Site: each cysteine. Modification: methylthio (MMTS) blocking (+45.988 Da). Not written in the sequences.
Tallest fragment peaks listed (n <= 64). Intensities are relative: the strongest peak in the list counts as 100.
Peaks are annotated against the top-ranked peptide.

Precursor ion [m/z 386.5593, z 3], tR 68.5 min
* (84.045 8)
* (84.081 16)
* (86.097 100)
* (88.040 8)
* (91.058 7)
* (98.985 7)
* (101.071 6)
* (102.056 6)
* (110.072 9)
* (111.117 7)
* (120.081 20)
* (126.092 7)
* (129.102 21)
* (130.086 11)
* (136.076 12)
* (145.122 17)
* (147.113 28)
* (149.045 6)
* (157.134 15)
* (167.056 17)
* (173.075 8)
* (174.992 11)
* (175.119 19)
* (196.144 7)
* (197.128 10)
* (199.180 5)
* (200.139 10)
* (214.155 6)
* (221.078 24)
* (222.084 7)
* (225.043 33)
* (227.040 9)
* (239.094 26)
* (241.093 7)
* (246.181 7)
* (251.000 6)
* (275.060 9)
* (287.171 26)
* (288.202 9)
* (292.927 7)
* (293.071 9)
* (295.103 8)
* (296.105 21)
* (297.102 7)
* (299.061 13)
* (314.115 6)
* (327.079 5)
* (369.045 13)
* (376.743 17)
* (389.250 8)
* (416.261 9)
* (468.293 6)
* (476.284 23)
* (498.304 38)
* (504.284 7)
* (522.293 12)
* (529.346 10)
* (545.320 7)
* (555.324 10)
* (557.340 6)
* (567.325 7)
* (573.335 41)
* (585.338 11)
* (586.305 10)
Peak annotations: imm. L/I 86.097 | imm. D 88.040 | y1 175.119 | y5(2+) 287.171 | y2 288.202 | y3 389.250 | y4 476.284 | b4 498.304 | y5-18 555.324 | a5 557.340 | b5-18 567.325 | y5 573.335 | b5 585.338
Sequence: RIDISPSTLR (confidence 99%)
Error: -0.3 ppm
Backbone bonds with an ion: 6 of 9
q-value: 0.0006
Source protein: Bcl-2-associated transcription factor 1 (BCLAF1, Q9NYF8)
Location: 654-663
Protein's organism: Homo sapiens
Precursor neutral mass: 1156.656 Da
Stretches of unproven order: R1-I4

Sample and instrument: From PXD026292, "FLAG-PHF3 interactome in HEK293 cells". Species: Homo sapiens. Experimental condition: strain: HEK293T; material: cells (anti-FLAG immunoprecipitate); time: 48 h after transfection. Protease for the digest: trypsin. Spectra from Q Exactive, fragmentation method HCD.